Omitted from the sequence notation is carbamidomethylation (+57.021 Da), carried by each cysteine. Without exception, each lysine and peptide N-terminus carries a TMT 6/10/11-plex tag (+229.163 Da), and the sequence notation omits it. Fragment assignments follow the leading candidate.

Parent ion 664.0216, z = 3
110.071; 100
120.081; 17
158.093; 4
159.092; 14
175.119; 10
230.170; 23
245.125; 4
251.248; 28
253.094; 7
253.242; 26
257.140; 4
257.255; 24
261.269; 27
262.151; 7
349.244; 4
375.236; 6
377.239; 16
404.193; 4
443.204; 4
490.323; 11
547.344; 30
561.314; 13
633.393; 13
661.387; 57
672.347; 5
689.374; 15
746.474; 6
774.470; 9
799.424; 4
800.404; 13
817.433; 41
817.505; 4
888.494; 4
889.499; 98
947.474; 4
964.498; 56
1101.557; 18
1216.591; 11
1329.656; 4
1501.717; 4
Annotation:
| m/z | ion |
|---|---|
| 175.119 | y1+ +R |
| 262.151 | y2+ +S |
| 375.236 | y3+ +L |
| 561.314 | y4+ +W |
| 689.374 | y5+ +Q |
| 817.433 | y6+ +Q |
| 964.498 | y7+ +F |
| 1101.557 | y8+ +H |
| 1216.591 | y9+ +D |
| 377.239 | b1+ +F |
| 490.323 | b2+ +L |
| 547.344 | b3+ +G |
| 661.387 | b4+ +N |
| 774.470 | b5+ +L |
| 889.499 | b6+ +D |
| 158.093 | y1-NH3+ |
| 245.125 | y2-NH3+ |
| 672.347 | y5-NH3+ |
| 799.424 | y6-H2O+ |
| 800.404 | y6-NH3+ |
| 947.474 | y7-NH3+ |
| 349.244 | a1+ |
| 633.393 | a4+ |
| 746.474 | a5+ |
| 253.094 | internal DH |
| 404.193 | internal FQQ |
| 443.204 | internal QQW |
| 110.071 | Imm-H |
| 120.081 | Imm-F |
| 159.092 | Imm-W |
| 230.170 | whole tag |
Interpretation: FLGNLDHFQQWLSR (secure)
PTMs: only the fixed ones
Molecular formula: C90[13C]4H137N24[15N]O23
Error: +0.3 ppm
Backbone bonds with an ion: 13 of 13
Protein match: Spectrin beta chain (MGAL_10B079156, A0A8B6DFL6)
Residues: 1066-1079
Species: Mytilus galloprovincialis
Stretches of unproven order: none

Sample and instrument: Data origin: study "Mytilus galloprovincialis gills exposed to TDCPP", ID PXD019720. The sample under study is from Mytilus galloprovincialis. Conditions of this sample: run type: fraction series; material: gills; mixed conditions: control, solvent control (acetone) and TDCPP 10 µg/L at 7 and 28 days; extract: high pH reversed-phase peptide fraction; fraction: fraction 8. Cleaved with trypsin. Run on LTQ Orbitrap Elite.